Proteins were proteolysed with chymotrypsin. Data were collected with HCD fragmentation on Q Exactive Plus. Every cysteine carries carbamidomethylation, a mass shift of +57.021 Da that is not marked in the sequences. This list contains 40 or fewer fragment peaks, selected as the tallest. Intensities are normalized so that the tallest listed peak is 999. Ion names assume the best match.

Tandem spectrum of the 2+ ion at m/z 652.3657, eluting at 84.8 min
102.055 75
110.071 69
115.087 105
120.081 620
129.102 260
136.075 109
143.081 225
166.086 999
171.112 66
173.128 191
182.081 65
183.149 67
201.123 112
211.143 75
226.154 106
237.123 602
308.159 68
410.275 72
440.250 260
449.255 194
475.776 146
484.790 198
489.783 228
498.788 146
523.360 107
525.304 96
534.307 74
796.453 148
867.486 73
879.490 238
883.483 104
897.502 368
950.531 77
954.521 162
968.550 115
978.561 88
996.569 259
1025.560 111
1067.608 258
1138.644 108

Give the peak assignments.
166.086 y1 +F, 237.123 y2 +A, 308.159 y3 +A, 211.143 b2 +LP, 523.360 b5 +KLA, 796.453 b8 +SGE, 897.502 b9 +T, 449.255 b9²⁺, 996.569 b10 +V, 498.788 b10²⁺, 1067.608 b11 +A, 534.307 b11²⁺, 1138.644 b12 +A, 879.490 b9-H2O, 440.250 b9-H2O²⁺, 978.561 b10-H2O, 489.783 b10-H2O²⁺, 525.304 b11-H2O²⁺, 183.149 a2, 115.087 int. AA-CO, 143.081 int. AA, 171.112 int. VA, 173.128 int. TV-CO, 201.123 int. TV, 226.154 int. PK, 410.275 int. PKLA, 102.055 imm(E), 120.081 imm(F)

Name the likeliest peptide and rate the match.
1. LPKLASGETVAAF	99%

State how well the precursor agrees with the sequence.
The calculated m/z comes out at 652.3665, for an error of -1.2 ppm.

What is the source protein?
Very long-chain specific acyl-CoA dehydrogenase, mitochondrial (ACADVL, P49748), residues 202 to 214.

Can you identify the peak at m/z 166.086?
m/z 166.086: y1, the last residue (F), charge 1+.